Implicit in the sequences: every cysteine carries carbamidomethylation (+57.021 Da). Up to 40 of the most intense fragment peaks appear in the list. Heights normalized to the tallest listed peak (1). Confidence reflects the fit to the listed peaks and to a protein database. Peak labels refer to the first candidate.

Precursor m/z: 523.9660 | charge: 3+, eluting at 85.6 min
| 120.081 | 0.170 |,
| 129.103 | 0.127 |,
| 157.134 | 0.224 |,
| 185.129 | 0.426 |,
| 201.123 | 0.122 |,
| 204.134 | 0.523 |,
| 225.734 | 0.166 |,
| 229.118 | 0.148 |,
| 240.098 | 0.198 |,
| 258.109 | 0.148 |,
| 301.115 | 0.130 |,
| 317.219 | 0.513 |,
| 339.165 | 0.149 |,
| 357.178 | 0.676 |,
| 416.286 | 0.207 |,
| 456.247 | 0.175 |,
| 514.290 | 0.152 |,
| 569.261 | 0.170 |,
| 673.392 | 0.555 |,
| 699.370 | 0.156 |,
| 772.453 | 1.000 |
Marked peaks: 204.134 is y2 +GK, 317.219 is y3 +L, 416.286 is y4 +V, 673.392 is y6 +EQ, 772.453 is y7 +V, 185.129 is b2 +IA, 514.290 is b5 +LTD, 699.370 is b7 +NA, 129.103 is y1-H2O, 157.134 is a2, 201.123 is int(VE-CO), 229.118 is int(VE), 240.098 is int(EQ-H2O), 258.109 is int(EQ), 301.115 is int(DNA), 339.165 is int(VEQ-H2O), 357.178 is int(VEQ), 456.247 is int(VVEQ)
Sequence: IALTDNAVVEQVLGK (99%)
Molecular formula: C69H120N18O23
Calculated monoisotopic mass: 1568.8774 Da
Matched intensity: 92%
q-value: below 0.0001
Protein: 4-coumarate--CoA ligase (A0A3Q7H4X3)
Protein's organism: Solanum lycopersicum
Observed mass: 1568.876 Da
Order not fixed by the main ion series: I1-A2, L3-D5, N6-A7, E10-Q11, G14-K15

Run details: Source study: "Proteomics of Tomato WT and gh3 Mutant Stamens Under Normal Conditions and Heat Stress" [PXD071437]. Species sampled: Solanum lycopersicum. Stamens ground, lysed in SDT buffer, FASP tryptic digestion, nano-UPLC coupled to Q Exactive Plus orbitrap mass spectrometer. Conditions of this sample: strain: Micro-Tom; material: stamens from 10 mm floral buds. Proteolysis was carried out with trypsin.